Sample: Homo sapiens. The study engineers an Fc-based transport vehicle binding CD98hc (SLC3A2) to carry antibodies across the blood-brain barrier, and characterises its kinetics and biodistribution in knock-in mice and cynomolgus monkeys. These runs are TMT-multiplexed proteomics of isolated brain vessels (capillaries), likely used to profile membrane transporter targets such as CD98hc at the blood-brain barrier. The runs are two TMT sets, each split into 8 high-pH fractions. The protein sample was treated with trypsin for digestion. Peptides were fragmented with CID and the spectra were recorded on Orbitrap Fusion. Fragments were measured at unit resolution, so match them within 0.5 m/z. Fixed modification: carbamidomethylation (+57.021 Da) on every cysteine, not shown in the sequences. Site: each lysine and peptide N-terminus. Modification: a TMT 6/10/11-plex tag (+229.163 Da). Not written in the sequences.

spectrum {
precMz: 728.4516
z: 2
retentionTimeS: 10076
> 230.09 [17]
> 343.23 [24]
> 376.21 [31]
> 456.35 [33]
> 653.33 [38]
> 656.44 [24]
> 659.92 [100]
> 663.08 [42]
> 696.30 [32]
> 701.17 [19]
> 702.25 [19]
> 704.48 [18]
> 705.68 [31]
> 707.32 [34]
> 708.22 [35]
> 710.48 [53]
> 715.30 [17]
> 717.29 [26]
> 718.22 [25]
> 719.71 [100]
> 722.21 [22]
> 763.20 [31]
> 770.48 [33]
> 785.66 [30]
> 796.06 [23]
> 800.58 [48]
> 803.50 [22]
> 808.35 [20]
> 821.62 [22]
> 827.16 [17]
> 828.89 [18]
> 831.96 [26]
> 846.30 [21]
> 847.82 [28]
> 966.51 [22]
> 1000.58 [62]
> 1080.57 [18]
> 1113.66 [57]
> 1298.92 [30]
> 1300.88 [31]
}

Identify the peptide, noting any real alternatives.
LLSLFYNK - secure

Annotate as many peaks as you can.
{"b1": 343.23, "y1": 376.21, "b2": 456.35, "y3": 653.33, "b4": 656.44, "parent-H2O^2": 719.71, "y4": 800.58, "b5": 803.50, "b6": 966.51, "y6": 1000.58, "b7": 1080.57, "y7": 1113.66}

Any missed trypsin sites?
The peptide contains none.